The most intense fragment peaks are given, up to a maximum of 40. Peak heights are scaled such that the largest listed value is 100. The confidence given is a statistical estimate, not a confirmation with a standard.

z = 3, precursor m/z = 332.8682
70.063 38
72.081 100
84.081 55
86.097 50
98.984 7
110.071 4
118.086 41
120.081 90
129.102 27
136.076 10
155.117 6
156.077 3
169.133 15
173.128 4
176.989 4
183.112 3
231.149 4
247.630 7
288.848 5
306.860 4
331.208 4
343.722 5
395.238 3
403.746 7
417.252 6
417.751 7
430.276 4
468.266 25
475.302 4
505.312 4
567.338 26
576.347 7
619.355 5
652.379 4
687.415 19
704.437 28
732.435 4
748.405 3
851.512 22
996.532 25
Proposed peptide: KAFKGSIFV (high)
Precursor error: +2.4 ppm
Cleavages seen: 4 of 8
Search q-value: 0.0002
Taxon: Homo sapiens
Neutral mass: 995.583 Da
Stretches of unproven order: K1-K4, G5-S6
Peak identities: 72.081 V immonium; 84.081 K-NH3 immonium; 86.097 L/I immonium; 118.086 y1; 120.081 F immonium; 183.112 b2-NH3; 475.302 b4; 619.355 b6; 732.435 b7

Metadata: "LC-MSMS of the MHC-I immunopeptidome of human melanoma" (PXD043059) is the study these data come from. The sample analysed here came from Homo sapiens. Experimental condition: extract: MHC class I immunoprecipitated peptides. The peptides were measured without protease digestion. Spectrometer: orbitrap.